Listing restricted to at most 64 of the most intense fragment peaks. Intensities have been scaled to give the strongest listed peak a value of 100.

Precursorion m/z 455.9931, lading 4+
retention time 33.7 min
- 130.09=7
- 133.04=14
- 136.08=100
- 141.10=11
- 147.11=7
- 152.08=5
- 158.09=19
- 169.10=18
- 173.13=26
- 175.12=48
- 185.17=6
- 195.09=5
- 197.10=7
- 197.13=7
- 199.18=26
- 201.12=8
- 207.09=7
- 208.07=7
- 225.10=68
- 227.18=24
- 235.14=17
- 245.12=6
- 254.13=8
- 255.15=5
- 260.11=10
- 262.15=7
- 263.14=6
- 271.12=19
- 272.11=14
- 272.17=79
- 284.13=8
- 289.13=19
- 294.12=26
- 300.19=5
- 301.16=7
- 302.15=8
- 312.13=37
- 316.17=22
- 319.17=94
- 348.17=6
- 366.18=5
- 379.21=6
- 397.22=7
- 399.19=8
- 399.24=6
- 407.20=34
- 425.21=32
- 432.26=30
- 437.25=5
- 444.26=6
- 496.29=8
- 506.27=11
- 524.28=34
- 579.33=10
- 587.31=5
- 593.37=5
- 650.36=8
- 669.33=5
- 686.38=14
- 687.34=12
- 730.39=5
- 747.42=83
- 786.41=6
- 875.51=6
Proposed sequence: SHSLVYVC[Carbamidomethyl]KPAFIGSR (99%)
PTMs: carbamidomethylation on C8
Mass error: +1.6 ppm
Intensity explained: 77%
Backbone bonds with an ion: 14 of 15
Organism: Equus caballus
Cleavage: one end was not made by the enzyme
Fragment assignments:
136.08  Y immonium
319.17  y3
747.42  y7
225.10  b2
175.12  y1
312.13  b3
524.28  b5
407.20  b4-18
425.21  b4
432.26  y4
294.12  b3-18
173.13  int SL-28
316.17  int PAF
289.13  int C[Carbamidomethyl]K
158.09  y1-17
169.10  int PA
235.14  int VY-28
133.04  C(cam) immonium
687.34  b6
506.27  b5-18
141.10  int PA-28
260.11  int VC[Carbamidomethyl]
579.33  y5
496.29  a5
201.12  int SL
302.15  y3-17
650.36  y6
284.13  a3
301.16  y3-18
197.10  a2
262.15  y2
397.22  a4
207.09  b2-18
444.26  int KPAF
263.14  int VY
786.41  b7
875.51  y8
245.12  y2-17
669.33  b6-18
437.25  int HSLV
730.39  y7-17
300.19  int SLV

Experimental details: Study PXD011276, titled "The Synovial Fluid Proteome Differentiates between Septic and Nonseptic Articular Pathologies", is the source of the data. The biological source of the sample is Equus caballus. The sample: material: synovial fluid; health: healthy; collection: post mortem, abattoir; extract: ProteoMiner low-abundance protein enrichment, on-bead tryptic digest. The digest was prepared with trypsin. Acquisition instrument: Q Exactive.